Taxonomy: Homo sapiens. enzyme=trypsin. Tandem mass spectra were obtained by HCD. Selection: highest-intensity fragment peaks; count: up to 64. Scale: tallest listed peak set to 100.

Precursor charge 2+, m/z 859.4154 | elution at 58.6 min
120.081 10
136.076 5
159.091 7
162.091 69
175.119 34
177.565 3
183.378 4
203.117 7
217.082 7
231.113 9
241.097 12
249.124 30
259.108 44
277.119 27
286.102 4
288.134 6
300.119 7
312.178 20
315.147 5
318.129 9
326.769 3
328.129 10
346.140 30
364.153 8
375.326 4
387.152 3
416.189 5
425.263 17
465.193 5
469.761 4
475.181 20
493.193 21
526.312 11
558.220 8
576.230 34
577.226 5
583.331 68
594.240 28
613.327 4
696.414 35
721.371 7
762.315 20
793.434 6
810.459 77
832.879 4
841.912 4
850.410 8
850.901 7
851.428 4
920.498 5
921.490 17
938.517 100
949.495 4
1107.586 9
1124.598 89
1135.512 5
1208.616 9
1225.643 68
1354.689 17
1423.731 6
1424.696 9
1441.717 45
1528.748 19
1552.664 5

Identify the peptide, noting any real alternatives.
(ac)-FSSETWQNLGTLHR (prob. 99%)

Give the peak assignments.
938.517 (y8) | 1124.598 (y9) | 810.459 (y7) | 162.091 (a1) | 1225.643 (y10) | 583.331 (y5) | 1441.717 (y12) | 259.108 (b2-H2O) | 696.414 (y6) | 175.119 (y1) | 576.230 (b5-H2O) | 346.140 (b3-H2O) | 249.124 (a2) | 594.240 (b5) | 277.119 (b2) | 493.193 (b4) | 312.178 (y2) | 475.181 (b4-H2O) | 762.315 (b6-H2O) | 1528.748 (y13) | 1354.689 (y11) | 425.263 (y3) | 921.490 (y8-NH3) | 526.312 (y4) | 120.081 (imm F) | 1208.616 (y10-NH3) | 318.129 (int(SET)) | 1424.696 (y12-NH3) | 850.410 (prec-H2O++) | 364.153 (b3) | 850.901 (prec-NH3++) | 300.119 (int(SET-H2O)) | 159.091 (imm W) | 217.082 (int(SE)) | 721.371 (y12++) | 288.134 (int(TW)) | 793.434 (y7-NH3) | 1135.512 (b9) | 920.498 (y8-H2O) | 315.147 (int(WQ)) | 613.327 (y10++) | 469.761 (y8++)

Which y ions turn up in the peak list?
y1, y2, y3, y4, y5, y6, y7, y8, y9, y10, y11, y12 and y13.

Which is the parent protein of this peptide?
Putative protein-lysine deacylase ABHD14B (ABHD14B, Q96IU4), residues 43 to 56.